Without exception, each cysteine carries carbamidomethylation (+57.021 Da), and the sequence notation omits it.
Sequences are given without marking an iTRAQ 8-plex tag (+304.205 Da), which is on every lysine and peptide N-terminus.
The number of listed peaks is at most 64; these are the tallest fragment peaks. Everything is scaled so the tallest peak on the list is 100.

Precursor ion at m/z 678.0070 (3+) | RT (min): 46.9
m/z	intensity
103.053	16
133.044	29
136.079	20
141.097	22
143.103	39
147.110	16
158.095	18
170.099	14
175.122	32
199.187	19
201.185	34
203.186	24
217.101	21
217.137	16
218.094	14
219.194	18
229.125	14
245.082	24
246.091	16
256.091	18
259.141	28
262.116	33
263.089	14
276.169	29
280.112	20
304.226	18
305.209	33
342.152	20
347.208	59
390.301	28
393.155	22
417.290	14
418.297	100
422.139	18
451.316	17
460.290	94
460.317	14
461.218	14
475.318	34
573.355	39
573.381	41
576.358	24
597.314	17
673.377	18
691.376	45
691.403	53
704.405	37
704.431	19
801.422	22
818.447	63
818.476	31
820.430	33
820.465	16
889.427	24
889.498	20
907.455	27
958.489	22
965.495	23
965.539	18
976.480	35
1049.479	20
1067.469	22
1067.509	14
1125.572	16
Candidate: LGTDESCFNMILATR (0.99)
Mods: only the fixed ones | Molecular formula: C79[13C]7H142N23[15N]O28S2 | Calculated mass: 2031.0072 Da | Error: -3.9 ppm | Matched intensity: 49% | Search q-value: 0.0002 | Source protein: Annexin (Anxa7, F7F6D1) | Residues: 366-380 | Observed mass: 2030.999 Da | Residues the ladder does not order: none
Interpreted peaks: 418.297 -> b1+ | 460.290 -> y4+ | 818.447 -> y7+ | 347.208 -> y3+ | 691.403 -> b4+ | 573.381 -> y5+ | 704.405 -> y6+ | 475.318 -> b2+ | 820.430 -> b5+ | 175.122 -> y1+ | 276.169 -> y2+ | 133.044 -> imm C(cam) | 259.141 -> y2-NH3+ | 390.301 -> a1+ | 907.455 -> b6+ | 576.358 -> b3+ | 801.422 -> y7-NH3+ | 1049.479 -> b7-H2O+ | 158.095 -> y1-NH3+ | 673.377 -> b4-H2O+ | 965.539 -> y8+ | 1125.572 -> y9+ | 246.091 -> internal-NM | 1067.509 -> b7+

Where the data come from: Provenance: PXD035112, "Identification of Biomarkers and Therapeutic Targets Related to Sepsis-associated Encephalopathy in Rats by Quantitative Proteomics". The sample was taken from Rattus norvegicus. enzyme=trypsin. These spectra were measured on TripleTOF 5600.